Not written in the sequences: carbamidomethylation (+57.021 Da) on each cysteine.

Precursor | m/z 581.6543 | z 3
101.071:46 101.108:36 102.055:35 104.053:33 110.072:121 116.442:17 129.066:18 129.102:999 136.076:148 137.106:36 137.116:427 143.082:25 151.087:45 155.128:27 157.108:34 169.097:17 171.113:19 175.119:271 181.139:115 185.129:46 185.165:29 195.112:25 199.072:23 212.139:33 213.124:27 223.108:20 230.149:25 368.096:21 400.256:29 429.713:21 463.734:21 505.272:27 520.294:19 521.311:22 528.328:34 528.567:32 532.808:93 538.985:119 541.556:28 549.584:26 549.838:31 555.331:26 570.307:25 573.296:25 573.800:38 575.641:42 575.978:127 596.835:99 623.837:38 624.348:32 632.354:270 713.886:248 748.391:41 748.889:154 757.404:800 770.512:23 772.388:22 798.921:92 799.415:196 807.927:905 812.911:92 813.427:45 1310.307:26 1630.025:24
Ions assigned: 807.927 -> y13²⁺ | 757.404 -> y12²⁺ | 175.119 -> y1 | 632.354 -> y10²⁺ | 713.886 -> y11²⁺ | 799.415 -> y13-NH3²⁺ | 748.889 -> y12-NH3²⁺ | 136.076 -> immonium Y | 575.978 -> prec-NH3³⁺ | 110.072 -> immonium H | 596.835 -> y9²⁺ | 532.808 -> y8²⁺ | 798.921 -> y13-H2O²⁺ | 101.071 -> immonium Q | 748.391 -> y12-H2O²⁺ | 623.837 -> y10-NH3²⁺ | 101.108 -> a1 | 157.108 -> y1-H2O | 212.139 -> b2-H2O | 505.272 -> y12³⁺ | 213.124 -> b2-NH3 | 555.331 -> y4-NH3 | 230.149 -> b2
First choice: KTSYAQHQQVRQIR
Chance of being right: 0.99
Could also be: none
Calculated mass: 1741.9336 Da | Explained intensity: 58% | Bonds covered: 7 of 13 | Precursor neutral mass: 1741.941 Da | Order taken from the database: H7-I13

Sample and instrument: The material is from Homo sapiens. Recorded for this sample: material: cell lysate; method: SILAC, Q Exactive; silac pair: MCF-10A vs MCF-7. The peptides result from digestion with trypsin. Fragmentation: HCD.